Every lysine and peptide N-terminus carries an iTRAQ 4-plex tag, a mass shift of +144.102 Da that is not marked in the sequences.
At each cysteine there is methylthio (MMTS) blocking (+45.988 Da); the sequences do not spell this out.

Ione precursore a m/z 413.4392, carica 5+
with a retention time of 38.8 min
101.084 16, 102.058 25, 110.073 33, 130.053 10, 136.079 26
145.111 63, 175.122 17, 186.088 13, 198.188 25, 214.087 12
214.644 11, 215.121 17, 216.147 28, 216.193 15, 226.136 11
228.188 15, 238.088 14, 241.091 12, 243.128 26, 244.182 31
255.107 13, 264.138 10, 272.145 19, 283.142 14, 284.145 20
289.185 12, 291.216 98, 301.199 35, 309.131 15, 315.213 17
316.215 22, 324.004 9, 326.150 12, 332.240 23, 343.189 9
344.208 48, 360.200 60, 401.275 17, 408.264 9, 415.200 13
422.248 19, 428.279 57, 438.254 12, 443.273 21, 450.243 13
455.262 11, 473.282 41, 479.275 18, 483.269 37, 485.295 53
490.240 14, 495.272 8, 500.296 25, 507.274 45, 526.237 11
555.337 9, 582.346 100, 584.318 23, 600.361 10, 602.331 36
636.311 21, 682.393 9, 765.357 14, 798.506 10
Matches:
#1 VAQGAKPGEGGQLPGHK	near certain
Mods: only the fixed ones
Calculated monoisotopic mass: 2062.1649 Da
Matched intensity: 36%
Bonds covered: 8 of 16
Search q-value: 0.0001
Neutral mass: 2062.160 Da
Residues whose order the peaks leave open: A5-L13
Ions assigned:
582.346  y4+
291.216  y1+
145.111  tag ion
428.279  y2+
485.295  y3+
483.269  b4-NH3+
110.073  immonium H
244.182  b1+
500.296  b4+
443.273  b3+
315.213  b2+
214.644  y2++

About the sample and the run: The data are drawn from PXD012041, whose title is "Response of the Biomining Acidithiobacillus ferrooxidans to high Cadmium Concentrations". Sample origin: Acidithiobacillus ferrooxidans ATCC 53993. Experimental condition: strain: ATCC 53993; material: cells; itraq mix: control (114), adapted to 100 mM CdSO4 (115), 60 min shock in 75 mM CdSO4 (116). Enzyme: trypsin. Which instrument? TripleTOF 5600.